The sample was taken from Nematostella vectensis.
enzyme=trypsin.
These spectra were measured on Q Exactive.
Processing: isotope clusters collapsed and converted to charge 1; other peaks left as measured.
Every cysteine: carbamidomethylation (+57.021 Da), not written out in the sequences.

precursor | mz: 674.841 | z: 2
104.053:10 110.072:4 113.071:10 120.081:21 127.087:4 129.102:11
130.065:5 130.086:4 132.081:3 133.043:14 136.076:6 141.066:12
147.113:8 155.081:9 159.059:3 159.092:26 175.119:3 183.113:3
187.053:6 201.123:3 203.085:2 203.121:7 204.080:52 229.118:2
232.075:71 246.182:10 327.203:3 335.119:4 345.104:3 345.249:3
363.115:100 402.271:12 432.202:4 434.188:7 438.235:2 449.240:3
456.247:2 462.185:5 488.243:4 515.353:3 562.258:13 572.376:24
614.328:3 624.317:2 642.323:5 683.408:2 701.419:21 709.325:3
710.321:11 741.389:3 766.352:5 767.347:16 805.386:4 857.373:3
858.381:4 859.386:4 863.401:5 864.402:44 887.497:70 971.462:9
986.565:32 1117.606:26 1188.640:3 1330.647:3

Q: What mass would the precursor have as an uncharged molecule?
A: Mass (neutral) 1347.667 Da, computed as (m/z − 1.00728) × 2.

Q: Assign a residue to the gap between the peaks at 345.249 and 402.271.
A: Spacing 57.022 -> glycine (G), residue mass 57.021.

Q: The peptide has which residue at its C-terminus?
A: K, lysine.

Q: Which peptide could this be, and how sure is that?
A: CAMVWEGLGVVK [0.99]

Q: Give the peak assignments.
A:
104.05 immonium M
129.10 y1-H2O
130.09 y1-NH3
133.04 a1
147.11 y1
159.09 immonium W
203.09 int AM
204.08 a2
232.08 b2
246.18 y2
327.20 int GLGV
335.12 a3
345.10 b3-H2O
345.25 y3
363.12 b3
402.27 y4
434.19 a4
462.19 b4
515.35 y5
572.38 y6
683.41 y7-H2O
701.42 y7
887.50 y8
986.57 y9
1117.61 y10
1188.64 y11

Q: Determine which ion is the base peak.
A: The signal at m/z 363.115 is annotated b3: the first 3 residues (CAM), charge 1+.

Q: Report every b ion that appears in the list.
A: b2, b3 and b4.

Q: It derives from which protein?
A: Nucleoside diphosphate kinase (NEMVEDRAFT_v1g169568, A7SE68), residues 74 to 85.

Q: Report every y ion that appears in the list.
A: y1, y2, y3, y4, y5, y6, y7, y8, y9, y10 and y11.